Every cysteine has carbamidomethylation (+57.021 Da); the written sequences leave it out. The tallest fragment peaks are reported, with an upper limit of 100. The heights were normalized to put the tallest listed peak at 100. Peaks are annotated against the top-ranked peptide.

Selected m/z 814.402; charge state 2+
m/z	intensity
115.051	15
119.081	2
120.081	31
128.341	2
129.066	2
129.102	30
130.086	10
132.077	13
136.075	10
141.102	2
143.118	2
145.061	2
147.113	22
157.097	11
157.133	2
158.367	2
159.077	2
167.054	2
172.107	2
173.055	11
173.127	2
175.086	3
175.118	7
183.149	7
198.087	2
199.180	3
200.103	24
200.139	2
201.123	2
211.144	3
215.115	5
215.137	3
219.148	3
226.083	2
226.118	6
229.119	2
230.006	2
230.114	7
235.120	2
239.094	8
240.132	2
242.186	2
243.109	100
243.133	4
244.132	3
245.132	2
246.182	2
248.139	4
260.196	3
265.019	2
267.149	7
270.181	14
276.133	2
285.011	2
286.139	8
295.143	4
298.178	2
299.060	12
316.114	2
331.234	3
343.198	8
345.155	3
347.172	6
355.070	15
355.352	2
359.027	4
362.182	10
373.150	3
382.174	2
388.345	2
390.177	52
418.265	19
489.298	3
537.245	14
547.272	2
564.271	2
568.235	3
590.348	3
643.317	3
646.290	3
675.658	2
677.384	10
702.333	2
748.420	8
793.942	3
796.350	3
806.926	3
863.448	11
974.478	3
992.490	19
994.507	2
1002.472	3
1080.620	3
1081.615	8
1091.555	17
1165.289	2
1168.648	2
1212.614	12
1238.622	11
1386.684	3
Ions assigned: 147.113 -> y1 +K | 260.196 -> y2 +L | 331.234 -> y3 +A | 418.265 -> y4 +S | 489.298 -> y5 +A | 590.348 -> y6 +T | 677.384 -> y7 +S | 748.420 -> y8 +A | 863.448 -> y9 +D | 992.490 -> y10 +E | 1091.555 -> y11 +V | 1238.622 -> y12 +F | 115.051 -> b1 +[Carbamyl]-A | 243.109 -> b2 +Q | 390.177 -> b3 +F | 537.245 -> b4 +F | 129.102 -> y1-18 | 130.086 -> y1-17 | 242.186 -> y2-18 | 974.478 -> y10-18 | 226.083 -> b2-17 | 373.150 -> b3-17 | 215.115 -> a2 | 362.182 -> a3 | 159.077 -> internal AS | 201.123 -> internal VE-28 | 229.119 -> internal VE | 230.114 -> internal ASA | 248.139 -> internal QF-28 | 267.149 -> internal FF-28 | 276.133 -> internal QF | 295.143 -> internal FF | 316.114 -> internal EDA | 343.198 -> internal ASAL | 120.081 -> imm. F
Sequences that fit:
1. [Carbamyl]-AQFFVEDASTASALK (confident, 99%)
Formula: C72H110N18O25; Cleavages seen: 14 of 14; Protein: Nuclear RNA export factor 1 (NXF1, Q9UBU9); Position in protein: 159-173

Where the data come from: The sample is from Homo sapiens. Proteins were cut into peptides with trypsin. The experiment used HCD for fragmentation.